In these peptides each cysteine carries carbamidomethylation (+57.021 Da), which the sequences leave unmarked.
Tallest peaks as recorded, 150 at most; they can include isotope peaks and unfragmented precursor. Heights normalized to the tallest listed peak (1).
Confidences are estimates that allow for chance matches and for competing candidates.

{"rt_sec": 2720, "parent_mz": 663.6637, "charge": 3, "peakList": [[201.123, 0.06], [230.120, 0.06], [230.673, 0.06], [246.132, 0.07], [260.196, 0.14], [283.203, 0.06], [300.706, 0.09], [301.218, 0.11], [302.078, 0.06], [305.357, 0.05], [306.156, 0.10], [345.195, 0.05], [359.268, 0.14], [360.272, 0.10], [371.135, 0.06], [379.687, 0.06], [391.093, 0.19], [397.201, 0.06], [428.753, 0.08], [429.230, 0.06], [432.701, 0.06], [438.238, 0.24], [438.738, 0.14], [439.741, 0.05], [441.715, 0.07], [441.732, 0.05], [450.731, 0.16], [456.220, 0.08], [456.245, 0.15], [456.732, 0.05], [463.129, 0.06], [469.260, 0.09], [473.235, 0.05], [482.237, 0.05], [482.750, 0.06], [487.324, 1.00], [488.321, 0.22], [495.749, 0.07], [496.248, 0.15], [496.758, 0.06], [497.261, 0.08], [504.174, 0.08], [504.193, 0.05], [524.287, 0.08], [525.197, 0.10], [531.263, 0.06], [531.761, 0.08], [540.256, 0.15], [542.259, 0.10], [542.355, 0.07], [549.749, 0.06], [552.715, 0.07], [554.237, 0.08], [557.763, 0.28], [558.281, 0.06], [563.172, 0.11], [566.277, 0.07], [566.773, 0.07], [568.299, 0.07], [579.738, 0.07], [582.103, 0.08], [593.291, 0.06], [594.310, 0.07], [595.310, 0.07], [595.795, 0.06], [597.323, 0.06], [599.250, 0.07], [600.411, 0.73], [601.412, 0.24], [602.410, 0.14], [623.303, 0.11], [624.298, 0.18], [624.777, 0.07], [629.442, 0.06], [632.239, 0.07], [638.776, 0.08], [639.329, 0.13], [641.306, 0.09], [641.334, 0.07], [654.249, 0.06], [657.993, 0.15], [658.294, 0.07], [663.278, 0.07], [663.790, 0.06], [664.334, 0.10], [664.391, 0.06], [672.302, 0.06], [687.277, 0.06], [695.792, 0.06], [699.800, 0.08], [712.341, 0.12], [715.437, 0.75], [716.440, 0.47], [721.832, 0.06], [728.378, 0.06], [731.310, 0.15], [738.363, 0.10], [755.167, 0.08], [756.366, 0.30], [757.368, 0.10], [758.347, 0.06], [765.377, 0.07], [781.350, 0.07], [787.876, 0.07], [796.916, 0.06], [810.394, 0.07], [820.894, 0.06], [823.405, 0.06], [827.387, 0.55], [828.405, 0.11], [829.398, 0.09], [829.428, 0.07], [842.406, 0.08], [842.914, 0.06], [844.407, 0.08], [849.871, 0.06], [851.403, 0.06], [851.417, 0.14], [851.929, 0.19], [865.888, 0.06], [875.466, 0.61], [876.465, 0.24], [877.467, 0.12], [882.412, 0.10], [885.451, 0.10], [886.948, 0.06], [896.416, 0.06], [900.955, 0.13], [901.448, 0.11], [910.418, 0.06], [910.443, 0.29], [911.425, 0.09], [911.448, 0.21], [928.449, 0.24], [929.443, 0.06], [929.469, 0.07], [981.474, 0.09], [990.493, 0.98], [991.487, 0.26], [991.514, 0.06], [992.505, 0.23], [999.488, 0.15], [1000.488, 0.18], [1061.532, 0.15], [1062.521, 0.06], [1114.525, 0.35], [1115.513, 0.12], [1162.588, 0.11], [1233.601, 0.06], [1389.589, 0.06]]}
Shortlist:
1) STVPHAYATADCDLGAVLK - 0.99
Calculated mass: 1987.9673 Da
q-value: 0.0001
Protein: Pyruvate dehydrogenase protein X component, mitochondrial (PDHX, O00330)
Protein's organism: Homo sapiens
Precursor neutral mass: 1987.969 Da
Order not fixed by the main ion series: S1-T2, P4-Y7, G15-A16, L18-K19
Ion assignments:
m/z 201.12: int TV
m/z 260.20: y2
m/z 300.71: y6++
m/z 306.16: int PHA
m/z 359.27: y3
m/z 391.09: int DCD
m/z 429.23: y8-H2O++
m/z 438.24: y8++
m/z 438.74: y8++ isotope
m/z 487.32: y5
m/z 495.75: y9++
m/z 504.17: int DCDL
m/z 531.26: y10++
m/z 540.26: int PHAYA
m/z 557.76: b11++
m/z 600.41: y6
m/z 601.41: y6 isotope
m/z 641.31: int PHAYAT
m/z 657.99: prec-NH3+++
m/z 715.44: y7
m/z 716.44: y7 isotope
m/z 728.38: a7
m/z 738.36: b7-H2O
m/z 756.37: b7
m/z 757.37: b7 isotope
m/z 842.41: y16-H2O++
m/z 842.91: y16-H2O++ isotope
m/z 851.42: y16++
m/z 875.47: y8
m/z 876.47: y8 isotope
m/z 877.47: y8 2nd isotope
m/z 900.96: y17++
m/z 910.44: b9-H2O
m/z 911.45: b9-H2O isotope
m/z 928.45: b9
m/z 981.47: b10-H2O
m/z 990.49: y9
m/z 999.49: b10
m/z 1000.49: b10 isotope
m/z 1061.53: y10
m/z 1114.53: b11
m/z 1162.59: y11
m/z 1233.60: y12
m/z 1389.59: b13

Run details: Organism: Homo sapiens. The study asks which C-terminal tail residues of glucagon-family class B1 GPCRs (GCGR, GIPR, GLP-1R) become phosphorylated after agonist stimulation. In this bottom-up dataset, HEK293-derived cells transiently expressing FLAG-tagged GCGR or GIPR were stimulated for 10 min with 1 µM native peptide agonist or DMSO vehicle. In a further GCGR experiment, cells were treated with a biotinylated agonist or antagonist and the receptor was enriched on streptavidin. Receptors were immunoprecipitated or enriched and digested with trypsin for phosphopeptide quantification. Recorded for this sample: strain: FreeStyle 293-F; material: cells; treatment: glucagon (1-29); dose: 1 µM; time: 10 min. Protease for the digest: trypsin.